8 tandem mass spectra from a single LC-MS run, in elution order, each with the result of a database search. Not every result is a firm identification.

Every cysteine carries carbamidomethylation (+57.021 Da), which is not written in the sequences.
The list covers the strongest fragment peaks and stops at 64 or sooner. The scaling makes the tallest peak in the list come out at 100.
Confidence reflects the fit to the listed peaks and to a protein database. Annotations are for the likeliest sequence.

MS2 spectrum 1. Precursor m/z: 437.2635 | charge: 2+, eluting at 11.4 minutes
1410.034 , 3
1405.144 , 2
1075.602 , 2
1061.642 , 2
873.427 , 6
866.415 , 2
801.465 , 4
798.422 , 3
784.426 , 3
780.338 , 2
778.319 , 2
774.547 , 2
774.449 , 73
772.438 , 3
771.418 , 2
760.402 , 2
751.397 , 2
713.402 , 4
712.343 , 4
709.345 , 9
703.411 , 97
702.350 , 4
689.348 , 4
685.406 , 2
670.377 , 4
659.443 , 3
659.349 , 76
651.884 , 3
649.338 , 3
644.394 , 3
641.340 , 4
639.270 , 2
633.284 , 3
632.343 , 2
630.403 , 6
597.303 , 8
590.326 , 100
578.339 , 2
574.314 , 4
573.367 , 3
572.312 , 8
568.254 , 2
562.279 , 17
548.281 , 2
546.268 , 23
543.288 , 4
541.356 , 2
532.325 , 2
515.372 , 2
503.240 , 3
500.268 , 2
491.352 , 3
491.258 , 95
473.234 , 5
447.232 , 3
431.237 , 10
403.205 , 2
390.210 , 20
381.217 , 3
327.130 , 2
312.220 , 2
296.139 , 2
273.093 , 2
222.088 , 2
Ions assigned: -
Sequence: no peptide assigned

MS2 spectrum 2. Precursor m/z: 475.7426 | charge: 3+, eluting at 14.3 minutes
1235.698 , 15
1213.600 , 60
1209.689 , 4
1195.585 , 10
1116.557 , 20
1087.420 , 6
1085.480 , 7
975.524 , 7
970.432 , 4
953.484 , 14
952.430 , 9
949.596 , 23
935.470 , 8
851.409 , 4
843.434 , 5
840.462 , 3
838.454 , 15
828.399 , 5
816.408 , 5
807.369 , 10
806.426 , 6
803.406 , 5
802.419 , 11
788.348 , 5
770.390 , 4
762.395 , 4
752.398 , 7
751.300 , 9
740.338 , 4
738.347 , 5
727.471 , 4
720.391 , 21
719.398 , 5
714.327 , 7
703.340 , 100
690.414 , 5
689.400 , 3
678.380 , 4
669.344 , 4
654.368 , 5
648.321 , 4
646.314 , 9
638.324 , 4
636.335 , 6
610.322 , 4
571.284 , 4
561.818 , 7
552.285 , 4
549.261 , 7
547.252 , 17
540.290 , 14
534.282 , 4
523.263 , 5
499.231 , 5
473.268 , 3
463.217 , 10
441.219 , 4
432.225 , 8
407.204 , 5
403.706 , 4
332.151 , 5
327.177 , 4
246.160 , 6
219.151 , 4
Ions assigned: -
Sequence: no confident match

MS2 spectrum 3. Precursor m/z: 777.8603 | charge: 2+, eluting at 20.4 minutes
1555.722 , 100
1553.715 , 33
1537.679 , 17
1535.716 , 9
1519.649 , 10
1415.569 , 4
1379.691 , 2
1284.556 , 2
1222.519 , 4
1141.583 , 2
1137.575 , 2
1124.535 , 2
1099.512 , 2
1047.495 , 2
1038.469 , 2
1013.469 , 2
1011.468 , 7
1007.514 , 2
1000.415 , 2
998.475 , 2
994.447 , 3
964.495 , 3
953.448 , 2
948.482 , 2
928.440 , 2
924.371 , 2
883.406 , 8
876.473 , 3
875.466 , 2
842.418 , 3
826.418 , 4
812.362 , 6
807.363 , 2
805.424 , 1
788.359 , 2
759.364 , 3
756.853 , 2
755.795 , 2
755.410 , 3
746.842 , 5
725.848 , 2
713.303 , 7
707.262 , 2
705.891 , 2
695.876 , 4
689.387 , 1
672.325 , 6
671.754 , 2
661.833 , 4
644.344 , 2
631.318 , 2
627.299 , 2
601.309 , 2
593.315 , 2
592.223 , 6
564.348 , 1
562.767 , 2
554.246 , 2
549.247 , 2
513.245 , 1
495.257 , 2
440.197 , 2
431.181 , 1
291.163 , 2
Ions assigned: 713.303 y6 | 812.362 y7 +V | 883.406 y8 +A | 1011.468 y9 +Q | 1124.535 y10 +I | 562.767 y10++ | 627.299 y11++ +E | 431.181 b4 | 672.325 b6 +IQ | 842.418 b8 +AV | 994.447 y9-NH3
Sequence: VDSEIQAVCDGYAK (prob. 90%)

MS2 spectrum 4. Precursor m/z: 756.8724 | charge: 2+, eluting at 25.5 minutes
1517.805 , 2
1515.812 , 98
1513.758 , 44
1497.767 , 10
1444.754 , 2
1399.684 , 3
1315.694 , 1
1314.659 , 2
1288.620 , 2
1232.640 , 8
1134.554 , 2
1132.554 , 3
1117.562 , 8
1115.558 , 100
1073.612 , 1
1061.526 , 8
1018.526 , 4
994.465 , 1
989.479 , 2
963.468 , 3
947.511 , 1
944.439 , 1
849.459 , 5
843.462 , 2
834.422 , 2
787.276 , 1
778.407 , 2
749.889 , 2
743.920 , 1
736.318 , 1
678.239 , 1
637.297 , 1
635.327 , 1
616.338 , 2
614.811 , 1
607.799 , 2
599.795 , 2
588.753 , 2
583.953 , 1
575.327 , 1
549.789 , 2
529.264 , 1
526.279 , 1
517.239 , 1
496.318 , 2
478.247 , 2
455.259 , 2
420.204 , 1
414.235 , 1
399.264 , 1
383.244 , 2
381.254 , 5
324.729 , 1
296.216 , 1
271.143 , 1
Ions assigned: -
Sequence: not identified

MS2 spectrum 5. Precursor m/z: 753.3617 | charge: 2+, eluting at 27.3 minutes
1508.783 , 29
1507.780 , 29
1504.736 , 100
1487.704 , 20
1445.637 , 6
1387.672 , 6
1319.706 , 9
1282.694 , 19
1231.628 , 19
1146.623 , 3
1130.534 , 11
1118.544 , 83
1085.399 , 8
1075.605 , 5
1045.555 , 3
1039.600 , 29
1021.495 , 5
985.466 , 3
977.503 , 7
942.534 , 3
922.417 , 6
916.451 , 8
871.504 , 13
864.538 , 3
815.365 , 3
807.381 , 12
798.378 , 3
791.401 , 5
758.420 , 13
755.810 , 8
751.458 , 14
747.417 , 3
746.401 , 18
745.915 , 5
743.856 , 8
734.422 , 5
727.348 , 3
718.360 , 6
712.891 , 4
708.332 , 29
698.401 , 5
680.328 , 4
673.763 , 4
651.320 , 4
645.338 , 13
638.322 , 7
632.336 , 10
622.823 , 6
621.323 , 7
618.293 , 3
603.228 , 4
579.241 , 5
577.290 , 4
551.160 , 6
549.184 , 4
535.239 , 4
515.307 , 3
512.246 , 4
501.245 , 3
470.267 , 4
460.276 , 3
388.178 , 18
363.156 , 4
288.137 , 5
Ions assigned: 708.332 y6 | 807.381 y7 +V | 922.417 y8 +D | 1021.495 y9 +V | 1118.544 y10 +P | 1231.628 y11 +L | 798.378 b7
Sequence: NCLPVDVPDADYK (prob. 80%)

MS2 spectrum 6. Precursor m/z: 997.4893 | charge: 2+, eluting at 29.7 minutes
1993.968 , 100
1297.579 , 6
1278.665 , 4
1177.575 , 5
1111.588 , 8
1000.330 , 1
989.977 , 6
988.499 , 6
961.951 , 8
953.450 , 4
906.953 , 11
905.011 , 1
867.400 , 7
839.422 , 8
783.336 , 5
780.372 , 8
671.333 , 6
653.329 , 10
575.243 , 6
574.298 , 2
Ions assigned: -
Sequence: no reliable match

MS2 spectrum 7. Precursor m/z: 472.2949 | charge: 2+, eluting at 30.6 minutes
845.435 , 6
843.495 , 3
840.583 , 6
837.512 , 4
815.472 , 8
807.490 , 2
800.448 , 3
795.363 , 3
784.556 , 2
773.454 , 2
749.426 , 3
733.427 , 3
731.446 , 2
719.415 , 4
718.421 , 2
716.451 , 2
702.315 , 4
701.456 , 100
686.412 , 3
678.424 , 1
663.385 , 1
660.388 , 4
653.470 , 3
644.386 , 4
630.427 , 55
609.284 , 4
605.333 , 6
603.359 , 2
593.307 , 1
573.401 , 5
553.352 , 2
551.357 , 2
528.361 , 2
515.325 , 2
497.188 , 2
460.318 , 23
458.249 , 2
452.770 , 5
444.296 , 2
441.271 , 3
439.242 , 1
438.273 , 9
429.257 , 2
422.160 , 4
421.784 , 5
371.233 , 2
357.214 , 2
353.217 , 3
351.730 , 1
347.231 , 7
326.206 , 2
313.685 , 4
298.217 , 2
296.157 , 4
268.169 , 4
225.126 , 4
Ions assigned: 347.231 y3 +SIK | 460.318 y4 +L | 573.401 y5 +I | 630.427 y6 +G | 701.456 y7 +A | 225.126 b2-H2O | 296.157 b3-H2O | 371.233 internal GILS
Sequence: ELAGILSIK (prob. 95%)

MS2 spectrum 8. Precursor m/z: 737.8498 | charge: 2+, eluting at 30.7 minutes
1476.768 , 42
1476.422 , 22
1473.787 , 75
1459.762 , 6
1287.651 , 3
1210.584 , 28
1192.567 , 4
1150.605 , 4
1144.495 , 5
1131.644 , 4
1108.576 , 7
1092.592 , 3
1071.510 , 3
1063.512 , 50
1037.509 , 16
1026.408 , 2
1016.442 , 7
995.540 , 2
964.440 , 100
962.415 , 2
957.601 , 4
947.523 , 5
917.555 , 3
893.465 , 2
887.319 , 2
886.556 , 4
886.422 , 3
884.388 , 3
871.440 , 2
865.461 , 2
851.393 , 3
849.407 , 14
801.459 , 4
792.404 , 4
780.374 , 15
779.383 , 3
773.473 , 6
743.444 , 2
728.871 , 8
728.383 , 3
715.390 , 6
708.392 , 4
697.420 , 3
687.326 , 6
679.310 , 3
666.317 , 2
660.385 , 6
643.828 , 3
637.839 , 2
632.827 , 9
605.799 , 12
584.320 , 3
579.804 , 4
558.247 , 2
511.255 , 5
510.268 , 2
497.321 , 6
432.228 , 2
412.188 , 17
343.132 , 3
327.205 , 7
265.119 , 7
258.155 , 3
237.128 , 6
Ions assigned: -
Sequence: none found

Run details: Sample origin: Phytophthora nicotianae. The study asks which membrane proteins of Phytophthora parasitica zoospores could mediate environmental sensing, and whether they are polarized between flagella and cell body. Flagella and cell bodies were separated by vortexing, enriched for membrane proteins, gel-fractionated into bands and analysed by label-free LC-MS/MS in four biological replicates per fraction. Sample conditions: material: zoospore flagella membrane fraction; time: zoospore stage; medium: V8 liquid medium, then 2% water agar for 7 days, zoospores released in water; extract: membrane-enriched (Mem-PER), SDS-PAGE gel band in-gel tryptic digest. The digestion used trypsin. MS instrument: timsTOF Pro.